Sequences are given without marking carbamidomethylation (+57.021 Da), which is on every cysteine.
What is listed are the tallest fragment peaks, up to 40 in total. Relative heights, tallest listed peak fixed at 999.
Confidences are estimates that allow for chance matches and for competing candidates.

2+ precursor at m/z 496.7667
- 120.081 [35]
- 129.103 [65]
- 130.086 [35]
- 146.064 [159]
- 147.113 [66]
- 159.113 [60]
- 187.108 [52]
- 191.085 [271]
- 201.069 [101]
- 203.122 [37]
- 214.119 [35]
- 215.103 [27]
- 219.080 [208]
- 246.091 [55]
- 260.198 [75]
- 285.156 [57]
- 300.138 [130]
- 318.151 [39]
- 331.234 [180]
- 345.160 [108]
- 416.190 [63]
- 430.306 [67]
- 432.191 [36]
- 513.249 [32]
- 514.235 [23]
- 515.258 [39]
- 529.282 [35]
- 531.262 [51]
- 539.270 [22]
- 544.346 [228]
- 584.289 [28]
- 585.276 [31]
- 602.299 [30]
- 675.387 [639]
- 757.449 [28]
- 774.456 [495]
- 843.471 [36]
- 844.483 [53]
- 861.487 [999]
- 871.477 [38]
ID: MSVMNVALK, probability 99%
Elemental formula: C42H77N11O12S2
Error: -0.6 ppm
Intensity explained: 85%
Bond coverage: 8 of 8
Observed mass: 991.519 Da
Stretches of unproven order: none
Annotated peaks: y_8 861.487; y_6 675.387; y_7 774.456; a_2 191.085; y_5 544.346; b_2 219.080; y_3 331.234; b_3-H2O 300.138; int(VMN) 345.160; b_2-H2O 201.069; y_2 260.198; y_4 430.306; y_1 147.113; y_1-H2O 129.103; int(SV-CO) 159.113; int(NVA) 285.156; int(MN) 246.091; int(SV) 187.108; b_3 318.151; y_8-H2O 843.471; int(SVMN) 432.191; int(NV) 214.119; y_1-NH3 130.086

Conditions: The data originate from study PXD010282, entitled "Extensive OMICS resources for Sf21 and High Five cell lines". Species listed for the study: Spodoptera frugiperda and Trichoplusia ni. The sample: strain: High Five; material: cells; extract: tryptic peptides, high pH reversed-phase prefractionated; method: MaxQuant Andromeda peak list, HCD FTMS. Proteolysis was carried out with trypsin. Peaks come from MaxQuant's processed lists, in which most multiply charged fragments are given as 1+.